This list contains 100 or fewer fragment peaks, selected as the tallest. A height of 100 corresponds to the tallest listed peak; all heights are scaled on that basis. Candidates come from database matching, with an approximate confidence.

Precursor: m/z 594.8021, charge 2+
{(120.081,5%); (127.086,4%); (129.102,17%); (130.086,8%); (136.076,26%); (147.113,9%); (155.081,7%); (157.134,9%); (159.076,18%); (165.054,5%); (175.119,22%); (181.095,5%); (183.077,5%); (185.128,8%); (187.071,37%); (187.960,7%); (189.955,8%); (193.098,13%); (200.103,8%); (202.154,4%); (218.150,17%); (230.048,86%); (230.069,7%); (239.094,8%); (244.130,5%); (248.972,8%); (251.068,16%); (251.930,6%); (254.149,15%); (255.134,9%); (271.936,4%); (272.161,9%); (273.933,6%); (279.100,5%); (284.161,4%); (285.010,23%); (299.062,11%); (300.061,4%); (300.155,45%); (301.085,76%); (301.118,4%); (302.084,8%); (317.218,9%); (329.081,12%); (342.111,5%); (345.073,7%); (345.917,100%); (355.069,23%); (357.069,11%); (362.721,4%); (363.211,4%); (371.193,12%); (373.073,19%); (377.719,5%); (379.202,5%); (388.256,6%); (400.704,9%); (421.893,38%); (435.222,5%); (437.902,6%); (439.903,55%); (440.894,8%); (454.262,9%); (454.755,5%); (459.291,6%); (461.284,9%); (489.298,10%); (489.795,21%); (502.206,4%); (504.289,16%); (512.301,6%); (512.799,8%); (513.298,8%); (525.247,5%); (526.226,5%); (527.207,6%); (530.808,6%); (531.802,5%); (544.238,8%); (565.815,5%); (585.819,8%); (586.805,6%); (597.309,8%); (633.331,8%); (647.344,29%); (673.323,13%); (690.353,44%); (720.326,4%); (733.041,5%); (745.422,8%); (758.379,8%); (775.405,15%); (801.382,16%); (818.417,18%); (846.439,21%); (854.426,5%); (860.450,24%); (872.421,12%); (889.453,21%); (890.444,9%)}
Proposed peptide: DALAQGEGTK(+43.01)R
How sure: 90%
Modified residues: carbamylation on K10
Bonds covered: 7 of 10
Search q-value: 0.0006
From protein: Choline/carnitine acyltransferase domain-containing protein (PTSG_05934, F2UD75)
Residues: 43-53
Species: Salpingoeca rosetta
Peak assignments: 175.12 [y1] | 504.29 [y4] | 633.33 [y5] | 690.35 [y6] | 818.42 [y7] | 889.45 [y8] | 187.07 [b2] | 300.16 [b3] | 371.19 [b4] | 673.32 [y6-NH3] | 801.38 [y7-NH3] | 400.70 [y7-H2O^2] | 872.42 [y8-NH3] | 159.08 [a2] | 272.16 [a3]

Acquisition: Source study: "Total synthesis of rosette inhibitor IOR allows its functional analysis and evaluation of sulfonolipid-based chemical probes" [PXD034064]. Photoaffinity probe (7.5 µM) labelling with UV crosslinking, then click chemistry to biotin-TAMRA. Streptavidin enrichment with on-bead trypsin/Lys-C digestion, or in-gel digestion. Nano-LC on a 50 cm C18 column, DDA on Q Exactive Plus/HF. Protease used: trypsin.